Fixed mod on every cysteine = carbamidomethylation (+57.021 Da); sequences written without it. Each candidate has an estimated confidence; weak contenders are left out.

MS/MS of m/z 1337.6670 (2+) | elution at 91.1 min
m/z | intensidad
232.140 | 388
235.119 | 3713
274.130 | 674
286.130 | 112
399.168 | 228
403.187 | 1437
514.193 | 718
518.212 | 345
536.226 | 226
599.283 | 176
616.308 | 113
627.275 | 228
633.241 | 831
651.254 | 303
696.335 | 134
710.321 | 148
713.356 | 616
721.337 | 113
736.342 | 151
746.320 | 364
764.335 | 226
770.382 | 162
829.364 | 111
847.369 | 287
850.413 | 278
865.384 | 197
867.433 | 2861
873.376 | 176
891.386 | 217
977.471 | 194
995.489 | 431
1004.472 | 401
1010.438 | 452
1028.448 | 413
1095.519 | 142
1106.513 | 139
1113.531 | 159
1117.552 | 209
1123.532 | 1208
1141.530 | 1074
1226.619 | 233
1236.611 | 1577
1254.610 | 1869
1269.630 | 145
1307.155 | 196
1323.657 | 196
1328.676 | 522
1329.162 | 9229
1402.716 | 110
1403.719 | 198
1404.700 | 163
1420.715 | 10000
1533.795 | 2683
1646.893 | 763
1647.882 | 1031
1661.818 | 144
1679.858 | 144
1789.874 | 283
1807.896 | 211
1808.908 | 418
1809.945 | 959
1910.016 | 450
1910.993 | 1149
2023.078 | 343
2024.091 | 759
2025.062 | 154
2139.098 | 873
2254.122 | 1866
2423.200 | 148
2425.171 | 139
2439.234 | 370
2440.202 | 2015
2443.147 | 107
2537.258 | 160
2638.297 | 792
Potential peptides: {"HPWDDITYLLPSLQQPGPPGTEGR": 0.99}
Mods: none
Molecular formula: C121H180N32O37
Backbone bonds with an ion: 19 of 23
Taxon: Sordaria macrospora
Precursor neutral mass: 2673.319 Da
Order not fixed by the main ion series: P19-E22, G23-R24
What each peak is: 232.140 = y2, 235.119 = b2, 399.168 = internal-PWD, 403.187 = b3-H2O, 514.193 = internal-PWDD, 518.212 = b4-H2O, 536.226 = b4, 599.283 = y6-NH3, 616.308 = y6, 627.275 = internal-PWDDI, 633.241 = b5-H2O, 651.254 = b5, 696.335 = y7-NH3, 713.356 = y7, 736.342 = a6, 746.320 = b6-H2O, 764.335 = b6, 770.382 = y8, 847.369 = b7-H2O, 850.413 = y9-NH3, 865.384 = b7, 867.433 = y9, 977.471 = y10-H2O, 995.489 = y10, 1010.438 = b8-H2O, 1028.448 = b8, 1106.513 = y11-NH3, 1113.531 = a9, 1123.532 = y11, 1141.530 = b9, 1226.619 = a10, 1236.611 = y12, 1254.610 = b10, 1323.657 = y13, 1328.676 = precursor-H2O 2+, 1329.162 = precursor-NH3 2+, 1402.716 = y14-H2O, 1420.715 = y14, 1533.795 = y15, 1646.893 = y16, 1661.818 = b14-H2O, 1679.858 = b14, 1789.874 = b15-H2O, 1807.896 = b15, 1808.908 = b15 isotope, 1809.945 = y17, 1910.993 = y18, 2024.091 = y19, 2139.098 = y20, 2254.122 = y21, 2423.200 = y22-NH3, 2425.171 = b22-H2O, 2440.202 = y22, 2537.258 = y23

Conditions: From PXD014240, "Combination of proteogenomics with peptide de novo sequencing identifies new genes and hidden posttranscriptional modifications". The biological source of the sample is Sordaria macrospora. Sample details: strain: R19027 (wild type); genotype: wild type; genome: PRJNA391581; material: mycelium; time: 7 days; medium: BMM liquid medium; method: trypsin digestion, pH 8. The enzyme used for digestion was trypsin.